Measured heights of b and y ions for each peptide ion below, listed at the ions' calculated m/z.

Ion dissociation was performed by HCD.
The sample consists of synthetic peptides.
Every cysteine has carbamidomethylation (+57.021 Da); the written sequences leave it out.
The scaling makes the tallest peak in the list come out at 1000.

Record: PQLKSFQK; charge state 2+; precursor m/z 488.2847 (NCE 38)
#1 147.113; I=1000 <y1>
#2 226.119; I=530 <b2>
#3 275.171; I=60 <y2>
#4 339.203; I=180 <b3>
#5 422.240; I=90 <y3>
#6 509.272; I=170 <y4>
#7 637.367; I=140 <y5>
#8 750.451; I=260 <y6>
#9 878.509; I=110 <y7>

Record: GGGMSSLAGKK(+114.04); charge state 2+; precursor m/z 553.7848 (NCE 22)
#1 115.050; I=20 <b2>
#2 172.072; I=60 <b3>
#3 261.156; I=280 <y1>
#4 303.112; I=230 <b4>
#5 389.251; I=60 <y2>
#6 390.144; I=180 <b5>
#7 402.732; I=40 <y7 2+>
#8 446.272; I=650 <y3>
#9 468.253; I=110 <y8 2+>
#10 477.176; I=70 <b6>
#11 496.763; I=360 <y9 2+>
#12 517.309; I=1000 <y4>
#13 525.274; I=220 <y10 2+>
#14 590.260; I=210 <b7>
#15 630.393; I=400 <y5>
#16 661.297; I=290 <b8>
#17 717.425; I=480 <y6>
#18 804.457; I=820 <y7>
#19 846.414; I=130 <b10>

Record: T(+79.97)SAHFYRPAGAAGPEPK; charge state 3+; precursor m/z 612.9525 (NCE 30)
#1 147.113; I=100 <y1>
#2 244.166; I=1000 <y2>
#3 525.788; I=20 <y11 2+>
#4 598.320; I=30 <y6>
#5 607.320; I=230 <y12 2+>
#6 680.854; I=310 <y13 2+>
#7 726.378; I=50 <y8>
#8 749.383; I=960 <y14 2+>
#9 784.902; I=40 <y15 2+>
#10 828.418; I=100 <y16 2+>
#11 894.468; I=60 <y10>

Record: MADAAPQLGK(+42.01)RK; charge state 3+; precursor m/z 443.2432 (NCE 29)
#1 147.113; I=10 <y1>
#2 203.085; I=110 <b2>
#3 303.214; I=20 <y2>
#4 318.112; I=40 <b3>
#5 386.245; I=30 <y6 2+>
#6 434.772; I=1000 <y7 2+>
#7 470.290; I=220 <y8 2+>
#8 505.809; I=210 <y9 2+>
#9 530.341; I=170 <y4>
#10 563.322; I=380 <y10 2+>
#11 598.841; I=460 <y11 2+>
#12 643.425; I=160 <y5>
#13 771.484; I=70 <y6>
#14 868.536; I=520 <y7>
#15 939.573; I=30 <y8>

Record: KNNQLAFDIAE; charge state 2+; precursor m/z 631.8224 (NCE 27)
#1 148.060; I=560 <y1>
#2 219.098; I=990 <y2>
#3 299.669; I=10 <b5 2+>
#4 332.182; I=70 <y3>
#5 335.188; I=40 <b6 2+>
#6 408.722; I=40 <b7 2+>
#7 466.235; I=340 <b8 2+>
#8 485.247; I=70 <b4>
#9 522.777; I=120 <b9 2+>
#10 558.296; I=70 <b10 2+>
#11 594.277; I=60 <y5>
#12 598.331; I=210 <b5>
#13 665.314; I=40 <y6>
#14 669.368; I=340 <b6>
#15 778.398; I=20 <y7>
#16 816.436; I=200 <b7>
#17 931.463; I=1000 <b8>
#18 1044.547; I=620 <b9>
#19 1115.584; I=200 <b10>

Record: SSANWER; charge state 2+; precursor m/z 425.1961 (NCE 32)
#1 175.071; I=300 <b2>
#2 175.119; I=630 <y1>
#3 304.162; I=280 <y2>
#4 490.241; I=540 <y3>
#5 604.284; I=950 <y4>
#6 675.321; I=1000 <y5>
#7 762.353; I=260 <y6>

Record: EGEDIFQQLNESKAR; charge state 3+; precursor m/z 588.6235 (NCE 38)
#1 175.119; I=240 <y1>
#2 187.071; I=200 <b2>
#3 246.156; I=230 <y2>
#4 295.666; I=10 <y5 2+>
#5 316.114; I=30 <b3>
#6 352.688; I=100 <y6 2+>
#7 374.251; I=140 <y3>
#8 409.230; I=140 <y7 2+>
#9 431.141; I=80 <b4>
#10 461.283; I=550 <y4>
#11 473.259; I=90 <y8 2+>
#12 537.289; I=80 <y9 2+>
#13 544.225; I=30 <b5>
#14 590.326; I=370 <y5>
#15 610.823; I=290 <y10 2+>
#16 667.365; I=30 <y11 2+>
#17 691.293; I=10 <b6>
#18 704.369; I=1000 <y6>
#19 724.878; I=20 <y12 2+>
#20 817.453; I=880 <y7>
#21 945.511; I=860 <y8>
#22 1073.570; I=190 <y9>
#23 1220.638; I=120 <y10>

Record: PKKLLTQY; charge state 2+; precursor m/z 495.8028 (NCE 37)
#1 182.081; I=1000 <y1>
#2 226.155; I=450 <b2>
#3 290.713; I=40 <b5 2+>
#4 310.140; I=110 <y2>
#5 341.237; I=140 <b6 2+>
#6 354.250; I=130 <b3>
#7 405.266; I=170 <b7 2+>
#8 411.187; I=70 <y3>
#9 467.334; I=290 <b4>
#10 580.418; I=310 <b5>
#11 681.466; I=160 <b6>
#12 765.451; I=170 <y6>
#13 809.524; I=90 <b7>
#14 893.545; I=300 <y7>